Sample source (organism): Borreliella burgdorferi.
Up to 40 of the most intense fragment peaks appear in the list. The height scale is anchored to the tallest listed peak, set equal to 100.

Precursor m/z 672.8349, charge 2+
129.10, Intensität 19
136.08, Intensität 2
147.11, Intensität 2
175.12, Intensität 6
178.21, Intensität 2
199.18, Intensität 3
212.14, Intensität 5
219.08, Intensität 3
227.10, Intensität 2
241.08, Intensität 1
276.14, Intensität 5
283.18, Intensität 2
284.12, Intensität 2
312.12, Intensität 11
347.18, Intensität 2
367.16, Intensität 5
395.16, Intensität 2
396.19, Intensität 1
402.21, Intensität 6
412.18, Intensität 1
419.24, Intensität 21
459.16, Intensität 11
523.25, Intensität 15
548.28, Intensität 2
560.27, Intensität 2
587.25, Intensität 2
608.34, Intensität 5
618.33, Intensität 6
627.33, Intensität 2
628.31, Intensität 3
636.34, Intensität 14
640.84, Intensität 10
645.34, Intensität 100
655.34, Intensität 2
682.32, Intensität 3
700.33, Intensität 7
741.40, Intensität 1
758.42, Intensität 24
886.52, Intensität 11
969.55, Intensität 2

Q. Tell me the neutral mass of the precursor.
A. 1343.655 Da. Working: subtract the proton mass 1.00728 from the m/z, then multiply by 2.

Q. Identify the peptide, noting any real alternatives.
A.
1. (pyro)-EEAM(ox)KIPEPFR (secure)

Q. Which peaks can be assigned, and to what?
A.
* 175.12 = y1+
* 219.08 = int. AM(ox)
* 227.10 = int. PE
* 241.08 = b2+
* 276.14 = int. M(ox)K
* 284.12 = a3+
* 312.12 = b3+
* 347.18 = int. AM(ox)K
* 395.16 = b4-CH4SO+
* 402.21 = y3-NH3+
* 419.24 = y3+
* 459.16 = b4+
* 523.25 = b5-CH4SO+
* 548.28 = y4+
* 587.25 = b5+
* 627.33 = y5-H2O+
* 628.31 = y5-NH3+
* 636.34 = b6-CH4SO+
* 640.84 = prec-CH4SO++
* 645.34 = y5+
* 682.32 = b6-H2O+
* 700.33 = b6+
* 741.40 = y6-NH3+
* 758.42 = y6+
* 886.52 = y7+
* 969.55 = y8-CH4SO+

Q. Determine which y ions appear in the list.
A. y1, y3, y4, y5, y6 and y7.

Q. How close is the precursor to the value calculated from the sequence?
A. The error is +0.7 ppm, given a calculated m/z of 672.8345.

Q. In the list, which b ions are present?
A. b2, b3, b4, b5 and b6.

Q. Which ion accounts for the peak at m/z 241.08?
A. m/z 241.08 is b2+: the first 2 residues (EE), charge 1+.